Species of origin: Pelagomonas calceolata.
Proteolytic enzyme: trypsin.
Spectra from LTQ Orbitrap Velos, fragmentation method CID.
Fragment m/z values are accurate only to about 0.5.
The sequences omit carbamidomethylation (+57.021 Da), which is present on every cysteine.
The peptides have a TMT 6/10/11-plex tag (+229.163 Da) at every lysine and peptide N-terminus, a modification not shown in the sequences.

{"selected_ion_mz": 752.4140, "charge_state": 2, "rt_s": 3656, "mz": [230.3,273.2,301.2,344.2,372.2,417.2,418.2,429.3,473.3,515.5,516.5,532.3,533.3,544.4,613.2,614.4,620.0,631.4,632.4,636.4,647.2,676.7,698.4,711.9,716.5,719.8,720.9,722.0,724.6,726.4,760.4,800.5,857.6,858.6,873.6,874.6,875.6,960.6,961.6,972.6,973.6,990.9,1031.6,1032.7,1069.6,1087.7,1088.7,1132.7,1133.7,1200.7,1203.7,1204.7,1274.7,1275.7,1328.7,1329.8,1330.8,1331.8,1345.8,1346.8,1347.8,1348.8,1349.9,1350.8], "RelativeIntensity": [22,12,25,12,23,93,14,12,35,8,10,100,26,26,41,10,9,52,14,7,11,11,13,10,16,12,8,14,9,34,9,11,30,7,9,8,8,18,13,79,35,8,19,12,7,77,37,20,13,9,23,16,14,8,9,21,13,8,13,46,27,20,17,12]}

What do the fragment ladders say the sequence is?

The precursor is at m/z 752.4140, its charge is 2+, and its neutral mass is 1502.813 Da.

The y ladder begins at 19.018 (water plus a proton) and is read from the C-terminus:
y? 417.2: +398.2 = a stretch that the mass alone does not identify
y? 532.3: +115.1 = D
y? 647.2: +114.9 = D
y? 760.4: +113.2 = L/I
y? 873.6: +113.2 = L/I
y? 960.6: +87.0 = S
y? 1031.6: +71.0 = A
y? 1132.7: +101.1 = T
y? 1203.7: +71.0 = A
Step from the final y ion to the whole peptide (MH+): 300.1 = A with the terminal +229.16

Start at 1.007 (a proton) and follow the b series from the N-terminus:
b1 301.2: +300.2 = A with the terminal +229.16
b2 372.2: +71.0 = A
b3 473.3: +101.1 = T
b4 544.4: +71.1 = A
b5 631.4: +87.0 = S
b7 857.6: +226.2 = a gap (could be E + P, or L/I + L/I, in either order)
b8 972.6: +115.0 = D
b9 1087.7: +115.1 = D
b10 1200.7: +113.0 = L/I
b11 1329.8: +129.1 = E
What remains between the final b ion and the whole peptide (MH+, less water)? 156.0 = R

Record: peptide AATASLIDDLER, matched; mass 1502.814 Da, calculated. These steps cannot tell L from I.

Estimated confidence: 99%
Assignments: y4 = 532.3, y3 = 417.2, b8 = 972.6, b9 = 1087.7, b5 = 631.4, b9+i = 1088.7, b3 = 473.3, b8+i = 973.6, b6-H2O = 726.4, b7 = 857.6, b4 = 544.4, y4+i = 533.3, b1 = 301.2, y11 = 1203.7, b2 = 372.2, b11 = 1329.8, y10 = 1132.7, y9 = 1031.6, y8 = 960.6, a6 = 716.5, y11+i = 1204.7, b5+i = 632.4, y3+i = 418.2, y10+i = 1133.7, b11+i = 1330.8, y8+i = 961.6, a2 = 344.2, a1 = 273.2, y9+i = 1032.7, y5 = 647.2, y9^2 or a4 = 516.5, y7 = 873.6, b10 = 1200.7, y6 = 760.4, b7+i = 858.6, b9-H2O = 1069.6